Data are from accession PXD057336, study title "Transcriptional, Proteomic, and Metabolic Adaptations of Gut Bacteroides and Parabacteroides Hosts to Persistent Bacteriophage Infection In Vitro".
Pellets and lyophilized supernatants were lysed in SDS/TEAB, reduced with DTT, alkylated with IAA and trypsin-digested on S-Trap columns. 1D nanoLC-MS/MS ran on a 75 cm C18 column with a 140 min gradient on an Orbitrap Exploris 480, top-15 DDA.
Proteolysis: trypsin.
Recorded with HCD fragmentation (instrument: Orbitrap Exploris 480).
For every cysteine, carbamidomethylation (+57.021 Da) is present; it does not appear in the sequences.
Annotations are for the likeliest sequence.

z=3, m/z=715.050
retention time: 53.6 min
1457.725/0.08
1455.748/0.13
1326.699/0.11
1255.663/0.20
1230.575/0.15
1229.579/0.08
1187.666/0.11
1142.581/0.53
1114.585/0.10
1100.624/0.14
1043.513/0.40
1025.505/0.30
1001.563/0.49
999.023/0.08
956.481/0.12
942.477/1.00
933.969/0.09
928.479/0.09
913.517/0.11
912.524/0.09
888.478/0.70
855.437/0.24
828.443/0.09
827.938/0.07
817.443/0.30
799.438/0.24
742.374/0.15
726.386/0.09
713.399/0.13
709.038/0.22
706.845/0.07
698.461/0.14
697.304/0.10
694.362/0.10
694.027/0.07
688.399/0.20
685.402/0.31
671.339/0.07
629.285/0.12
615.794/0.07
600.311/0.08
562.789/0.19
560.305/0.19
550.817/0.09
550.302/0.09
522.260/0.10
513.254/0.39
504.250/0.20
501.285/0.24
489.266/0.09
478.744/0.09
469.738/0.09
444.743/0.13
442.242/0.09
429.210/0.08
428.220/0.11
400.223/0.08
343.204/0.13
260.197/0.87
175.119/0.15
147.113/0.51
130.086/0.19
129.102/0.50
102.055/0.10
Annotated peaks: 942.477 (b(18) 2+); 260.197 (y(2)); 888.478 (y(8)); 1142.581 (b(11)); 147.113 (y(1)); 129.102 (y(1)-H2O); 1001.563 (y(9)); 1043.513 (b(10)); 513.254 (b(10)-H2O 2+); 817.443 (y(7)); 1025.505 (b(10)-H2O); 799.438 (y(7)-H2O); 855.437 (b(8)); 501.285 (y(9) 2+); 1255.663 (b(12)); 688.399 (y(6)); 562.789 (b(11)-H2O 2+); 560.305 (y(5)); 130.086 (y(1)-NH3); 1100.624 (y(10)); 444.743 (y(8) 2+); 1455.748 (b(14)); 956.481 (b(9)); 1326.699 (b(13)); 428.220 (b(8) 2+); 1187.666 (y(11)); 522.260 (b(10) 2+); 102.055 (imm E); 1114.585 (a(11)); 550.817 (y(10) 2+); 726.386 (b(7)); 478.744 (b(9) 2+); 442.242 (b(4)); 469.738 (b(9)-H2O 2+); 828.443 (b(16) 2+ 13C); 933.969 (b(18)-NH3 2+); 489.266 (y(4)); 400.223 (y(7)-H2O 2+); 429.210 (internal KAND); 999.023 (b(19) 2+); 827.938 (b(16) 2+)
Call: VADRVANETSVIAEKANDIK
How sure: very strong
Chemical formula: C90H155N27O33; Calculated monoisotopic mass: 2142.1281 Da; Backbone bonds with an ion: 13 of 19; Source protein: YtxH domain-containing protein (DW712_04500, A0A139KM07); Residues: 67-86; Taxon: Bacteroides intestinalis; Neutral mass: 2142.128 Da
Looks chimeric with: GRLDGTLSQDGELNPDKVAR, 3+, precursor 714.37. Ions: 175.119 (y(1)); 600.311 (b(6)); 685.402 (y(6)); 713.399 (b(7)); 912.524 (y(8)); 928.479 (b(9)); 1229.579 (b(12))